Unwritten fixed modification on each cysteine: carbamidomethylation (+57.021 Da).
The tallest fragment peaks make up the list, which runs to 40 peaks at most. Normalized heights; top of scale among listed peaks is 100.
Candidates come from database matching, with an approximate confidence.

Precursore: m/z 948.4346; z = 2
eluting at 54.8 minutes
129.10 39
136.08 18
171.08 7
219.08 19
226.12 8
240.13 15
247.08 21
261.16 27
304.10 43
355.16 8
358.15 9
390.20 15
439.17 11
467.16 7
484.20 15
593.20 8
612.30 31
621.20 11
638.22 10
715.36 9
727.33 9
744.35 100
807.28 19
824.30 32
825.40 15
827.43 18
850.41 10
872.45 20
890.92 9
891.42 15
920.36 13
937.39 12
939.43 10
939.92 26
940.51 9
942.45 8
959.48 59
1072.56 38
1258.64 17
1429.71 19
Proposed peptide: DMGYGNWISKPQEEKN
Est. probability: 99%
Could also be: none found
Modified residues: none; Calculated monoisotopic mass: 1894.8520 Da; Mass error: +1.4 ppm; Protein: Double-stranded RNA-specific adenosine deaminase (ADAR, P55265); Location: 1205-1220; Organism: Homo sapiens; Neutral mass: 1894.855 Da
Fragment annotation:
129.10 39 n/a
136.08 18 imm(Y)
171.08 7 n/a
219.08 19 a2
226.12 8 PQ internal
240.13 15 n/a
247.08 21 b2
261.16 27 y2
304.10 43 b3
355.16 8 PQE internal
358.15 9 GNW internal
390.20 15 y3
439.17 11 a4
467.16 7 b4
484.20 15 PQEE internal
593.20 8 n/a
612.30 31 PQEEK internal
621.20 11 b6-NH3
638.22 10 b6
715.36 9 y12²⁺
727.33 9 y6-NH3
744.35 100 y6
807.28 19 b7-NH3
824.30 32 b7
825.40 15 y14²⁺
827.43 18 n/a
850.41 10 n/a
872.45 20 y7
890.92 9 y15²⁺
891.42 15 y15²⁺+i
920.36 13 b8-NH3
937.39 12 b8
939.43 10 parent-H2O²⁺
939.92 26 parent-NH3²⁺
940.51 9 n/a
942.45 8 y8-NH3
959.48 59 y8
1072.56 38 y9
1258.64 17 y10
1429.71 19 y12

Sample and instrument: Taxon: Homo sapiens. Experimental condition: material: bladder tissue; method: LC-MS/MS, Q Exactive HF. Frag. method: HCD.